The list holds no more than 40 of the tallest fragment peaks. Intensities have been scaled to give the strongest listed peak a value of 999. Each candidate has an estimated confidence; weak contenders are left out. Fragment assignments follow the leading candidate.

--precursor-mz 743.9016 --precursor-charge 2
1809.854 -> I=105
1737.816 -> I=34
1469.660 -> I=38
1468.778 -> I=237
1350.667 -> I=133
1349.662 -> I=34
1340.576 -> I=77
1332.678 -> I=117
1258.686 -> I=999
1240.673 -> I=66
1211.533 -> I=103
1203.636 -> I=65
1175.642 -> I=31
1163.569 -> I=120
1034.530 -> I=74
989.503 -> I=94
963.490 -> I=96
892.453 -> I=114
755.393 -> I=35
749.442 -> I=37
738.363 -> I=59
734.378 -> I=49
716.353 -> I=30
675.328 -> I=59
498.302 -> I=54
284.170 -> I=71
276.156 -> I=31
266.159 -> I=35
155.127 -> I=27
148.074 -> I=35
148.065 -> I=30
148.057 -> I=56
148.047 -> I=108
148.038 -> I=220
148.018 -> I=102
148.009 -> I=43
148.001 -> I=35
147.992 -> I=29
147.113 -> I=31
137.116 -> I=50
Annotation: y1 155.127; y2 284.170; y4 498.302; y6 749.442; y10 1258.686; b6 738.363; b8 989.503; b10 1203.636; b11 1332.678; y1-H2O 137.116; y2-H2O 266.159; y10-H2O 1240.673; a10 1175.642
Assignment: LDLR(+10.01)DDK(+8.01)DTIEK(+8.01)
Reliability: 85%
Mods: a heavy SILAC label on R4, a heavy SILAC label on K7 and a heavy SILAC label on K12 | Formula: C43[13C]18H105N9[15N]8O24 | Monoisotopic mass: 1485.7885 Da | Intensity explained: 45% | Backbone bonds with an ion: 5 of 11 | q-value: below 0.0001 | Observed mass: 1485.789 Da

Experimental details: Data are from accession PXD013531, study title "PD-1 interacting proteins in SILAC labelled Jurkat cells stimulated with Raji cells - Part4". Taxon: Homo sapiens. Sample conditions: strain: Jurkat T cells with heavy-labelled Raji B cells; material: PD-1-OST affinity-purified complexes from cell lysate; extract: Strep-Tactin affinity purification. The protein sample was treated with trypsin for digestion. The data come from Orbitrap Fusion Lumos. Fragment peaks have been charge-reduced to 1+ wherever their charge could be determined.